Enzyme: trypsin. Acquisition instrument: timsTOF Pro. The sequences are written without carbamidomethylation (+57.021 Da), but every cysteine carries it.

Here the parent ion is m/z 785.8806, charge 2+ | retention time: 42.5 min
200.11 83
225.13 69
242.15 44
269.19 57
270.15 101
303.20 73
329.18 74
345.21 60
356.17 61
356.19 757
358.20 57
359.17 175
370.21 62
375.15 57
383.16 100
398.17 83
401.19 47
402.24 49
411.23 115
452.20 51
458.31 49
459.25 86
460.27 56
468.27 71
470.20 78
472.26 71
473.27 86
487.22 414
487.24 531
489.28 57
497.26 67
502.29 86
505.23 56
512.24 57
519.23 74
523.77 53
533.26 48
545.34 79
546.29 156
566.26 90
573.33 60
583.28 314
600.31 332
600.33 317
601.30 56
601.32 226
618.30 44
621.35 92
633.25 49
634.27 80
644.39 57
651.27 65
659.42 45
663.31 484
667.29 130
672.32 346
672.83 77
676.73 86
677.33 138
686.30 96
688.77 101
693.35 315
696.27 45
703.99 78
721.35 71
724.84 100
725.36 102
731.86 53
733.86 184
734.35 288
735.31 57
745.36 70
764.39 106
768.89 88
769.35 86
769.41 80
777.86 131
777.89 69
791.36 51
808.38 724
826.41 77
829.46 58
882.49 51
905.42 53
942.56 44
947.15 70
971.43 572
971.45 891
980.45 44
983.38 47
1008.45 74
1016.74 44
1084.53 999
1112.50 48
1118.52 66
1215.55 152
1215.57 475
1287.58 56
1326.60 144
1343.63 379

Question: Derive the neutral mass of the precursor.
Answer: 1569.747 Da = 2 × (m/z − 1.00728).

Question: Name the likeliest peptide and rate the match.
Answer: NLQMLYDFSGGPTK - confident, 99%

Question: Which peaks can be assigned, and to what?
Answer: {"1084.53": "y10", "971.45": "y9", "356.19": "b3", "808.38": "y8", "487.24": "b4", "663.31": "y12-H2O++", "1215.57": "y11", "1343.63": "y12", "672.32": "y12++", "693.35": "y7", "583.28": "b5-NH3", "546.29": "y6", "1326.60": "y12-NH3", "459.25": "y5", "470.20": "b4-NH3", "1008.45": "b8-NH3", "345.21": "y3", "791.36": "y8-NH3", "402.24": "y4", "1112.50": "b9"}

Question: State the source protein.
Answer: SN-glycerol-3-phosphate transport ATP-binding protein (CCNA_01592, A0A0H3C8C3), residues 82 to 95.